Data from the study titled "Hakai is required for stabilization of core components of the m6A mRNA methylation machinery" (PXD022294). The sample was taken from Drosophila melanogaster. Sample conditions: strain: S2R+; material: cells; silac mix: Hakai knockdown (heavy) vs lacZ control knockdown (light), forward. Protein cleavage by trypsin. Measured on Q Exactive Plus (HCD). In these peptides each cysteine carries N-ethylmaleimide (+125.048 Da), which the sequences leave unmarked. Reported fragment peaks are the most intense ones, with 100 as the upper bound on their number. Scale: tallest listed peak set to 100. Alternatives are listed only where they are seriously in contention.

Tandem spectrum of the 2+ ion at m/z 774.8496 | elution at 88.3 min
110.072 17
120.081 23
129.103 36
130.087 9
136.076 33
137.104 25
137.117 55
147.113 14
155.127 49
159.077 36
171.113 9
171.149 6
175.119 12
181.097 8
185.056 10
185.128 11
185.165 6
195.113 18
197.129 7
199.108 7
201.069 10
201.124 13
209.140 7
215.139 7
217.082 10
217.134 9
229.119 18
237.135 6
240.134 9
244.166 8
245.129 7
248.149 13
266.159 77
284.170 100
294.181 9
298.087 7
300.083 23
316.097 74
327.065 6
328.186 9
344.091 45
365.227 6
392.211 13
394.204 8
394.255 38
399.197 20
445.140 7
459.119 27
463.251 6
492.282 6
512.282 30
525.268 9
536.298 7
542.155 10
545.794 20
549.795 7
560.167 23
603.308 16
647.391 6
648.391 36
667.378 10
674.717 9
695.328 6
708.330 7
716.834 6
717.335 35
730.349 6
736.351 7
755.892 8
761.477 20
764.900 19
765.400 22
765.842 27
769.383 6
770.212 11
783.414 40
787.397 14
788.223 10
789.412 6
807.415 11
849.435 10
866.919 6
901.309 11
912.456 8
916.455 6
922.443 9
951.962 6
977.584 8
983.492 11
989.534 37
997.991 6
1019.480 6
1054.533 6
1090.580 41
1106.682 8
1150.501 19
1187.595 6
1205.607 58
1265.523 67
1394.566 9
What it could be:
1) DCDTCIK[Label:13C(6)15N(2)]LDEK[Label:13C(6)15N(2)] [secure]
Modified residues: a heavy SILAC label on K7 and a heavy SILAC label on K11
Chemical formula: C51[13C]12H101N11[15N]4O25S2
Monoisotopic mass: 1547.6818 Da
Protein match: Stress-induced-phosphoprotein 1 (Stip1, Q9VPN5)
Protein positions: 366-376
Observed mass: 1547.685 Da
Residues whose order the peaks leave open: none
Explained peaks:
mz,ion
155.127,y1
284.170,y2
399.197,y3
512.282,y4
648.391,y5
761.477,y6
989.534,y7
1090.580,y8
545.794,y8++
1205.607,y9
603.308,y9++
717.335,y10++
344.091,b2
459.119,b3
560.167,b4
788.223,b5
901.309,b6
1150.501,b8
1265.523,b9
1394.566,b10
137.117,y1-H2O
266.159,y2-H2O
1187.595,y9-H2O
708.330,y10-H2O++
542.155,b4-H2O
770.212,b5-H2O
316.097,a2
765.842,precursor-H2O++
201.124,internal-LD-CO
217.082,internal-DT
229.119,internal-LD
365.227,internal-K[Label:13C(6)15N(2)]LD
445.140,internal-CDT